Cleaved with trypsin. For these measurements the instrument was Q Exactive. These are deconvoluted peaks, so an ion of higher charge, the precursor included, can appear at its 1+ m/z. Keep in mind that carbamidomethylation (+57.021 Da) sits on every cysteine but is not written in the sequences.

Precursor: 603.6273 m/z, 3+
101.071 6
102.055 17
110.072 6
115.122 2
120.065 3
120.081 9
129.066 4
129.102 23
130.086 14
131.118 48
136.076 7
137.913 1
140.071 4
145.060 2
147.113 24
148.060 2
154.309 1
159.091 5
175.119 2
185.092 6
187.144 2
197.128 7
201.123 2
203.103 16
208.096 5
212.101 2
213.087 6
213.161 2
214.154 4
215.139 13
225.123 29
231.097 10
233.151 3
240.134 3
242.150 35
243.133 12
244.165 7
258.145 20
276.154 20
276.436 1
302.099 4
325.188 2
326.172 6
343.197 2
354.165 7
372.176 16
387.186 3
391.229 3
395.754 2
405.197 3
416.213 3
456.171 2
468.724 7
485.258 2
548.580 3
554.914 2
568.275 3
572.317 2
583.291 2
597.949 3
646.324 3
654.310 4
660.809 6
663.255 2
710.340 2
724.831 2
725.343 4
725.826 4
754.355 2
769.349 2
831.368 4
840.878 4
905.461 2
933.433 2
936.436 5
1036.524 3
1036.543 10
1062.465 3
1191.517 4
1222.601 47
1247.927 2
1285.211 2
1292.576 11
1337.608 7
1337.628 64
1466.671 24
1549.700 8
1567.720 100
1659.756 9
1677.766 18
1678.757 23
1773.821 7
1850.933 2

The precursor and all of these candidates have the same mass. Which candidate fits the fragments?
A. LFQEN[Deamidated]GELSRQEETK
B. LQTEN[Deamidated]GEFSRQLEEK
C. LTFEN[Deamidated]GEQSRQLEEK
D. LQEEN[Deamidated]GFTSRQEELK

LQTEN[Deamidated]GEFSRQLEEK, choice B.

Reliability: very strong
Peak assignments:
  1567.720 y13
  1337.628 y11
  1222.601 y10
  242.150 b2
  225.123 b2-NH3
  1466.671 y12
  147.113 y1
  129.102 y1-H2O
  1678.757 y14-NH3
  276.154 y2
  258.145 y2-H2O
  1677.766 y14-H2O
  102.055 imm E
  203.103 y3++
  372.176 internal LEE
  130.086 y1-NH3
  215.139 internal LE-CO
  243.133 internal LE
  231.097 internal TE
  1036.543 y8
  120.081 imm F
  1549.700 y13-H2O
  354.165 internal LEE-H2O
  213.087 internal TE-H2O
  326.172 b3-NH3
  660.809 y11-NH3++
  101.071 imm Q
  302.099 internal EN[Deamidated]G
  214.154 a2
  387.186 y3-H2O
  405.197 y3
  597.949 parent-NH3+++
  583.291 y9++
  343.197 b3
  724.831 y12-H2O++
  325.188 b3-H2O